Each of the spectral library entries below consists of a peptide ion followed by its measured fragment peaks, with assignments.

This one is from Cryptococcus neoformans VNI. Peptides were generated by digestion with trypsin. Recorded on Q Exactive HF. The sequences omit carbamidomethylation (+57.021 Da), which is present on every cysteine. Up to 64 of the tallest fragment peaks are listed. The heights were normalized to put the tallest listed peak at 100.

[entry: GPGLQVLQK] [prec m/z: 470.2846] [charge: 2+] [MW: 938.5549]
mz	Height [%]	annotation
60.045	12
70.029	15
70.066	50	imm. P
72.081	78	imm. V
74.061	7
84.045	12	imm. Q-NH3
84.081	14	imm. K-NH3
86.097	100	imm. L/I
87.056	10
101.071	17	imm. Q
102.055	7
110.072	16
120.081	14
127.087	76	a2
129.066	10
129.102	38	y1-H2O
130.086	18	y1-NH3
136.076	7
143.118	14	internal GL-CO
145.061	11
147.113	55	y1
155.081	46	b2
157.061	10
159.092	6
171.113	8	internal GL
175.071	14
175.119	11
202.082	22
203.066	13
212.103	31	b3
215.139	10
216.098	8
223.155	7
243.134	14
251.150	6
258.145	12	y2-NH3
275.171	16	y2
287.171	6
297.192	39	a4
303.177	40
313.114	12
325.186	14	b4
333.192	40
361.167	7
385.255	8
388.255	18	y3
418.203	25
425.690	8
441.773	25	y8^2
448.219	11
452.766	13
461.279	7	parent-H2O^2
466.240	6
487.323	17	y4
531.288	22
552.315	7	b6
598.356	10	y5-NH3
600.345	12
611.281	21
615.382	29	y5
623.359	11
728.466	6	y6
739.338	7
785.487	24	y7
END
Confidence: firm, 99%

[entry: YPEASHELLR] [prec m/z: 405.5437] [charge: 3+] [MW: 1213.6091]
mz	Height [%]	annotation
56.050	4
70.066	65	imm. P
72.082	30
74.061	11
84.045	5	imm. E-H2O
84.082	9
86.094	2
86.097	43	imm. L/I
91.055	2
102.055	4	imm. E
104.053	6
110.072	9	imm. H
119.050	3
120.081	25
129.103	12
130.087	3
136.076	100	imm. Y
141.103	2
147.044	10
147.113	4
157.134	2
159.113	17
169.097	3
175.119	9	y1
185.165	18
187.108	6
187.144	3
197.128	3
199.108	9	internal PE-CO
199.181	2
203.103	2
204.134	5
207.113	4
213.160	5
227.103	10	internal PE
233.129	7	a2
235.108	2
238.119	3
261.619	2
288.204	4	y2
298.140	3	internal PEA
304.059	4
351.189	5	y9^3
351.524	6	y9^3 isotope
352.197	3
361.182	2
369.199	2	y6-NH3^2
395.708	3
401.287	6	y3
408.690	2
413.234	4	y7^2
468.749	4	y8-H2O^2
477.754	6	y8^2
501.747	2
502.244	2
526.281	15	y9^2
530.330	7	y4
575.312	4
662.348	2
667.390	3	y5
687.333	3
713.235	4
754.419	3	y6
825.459	3	y7
END
Confidence: firm, 99%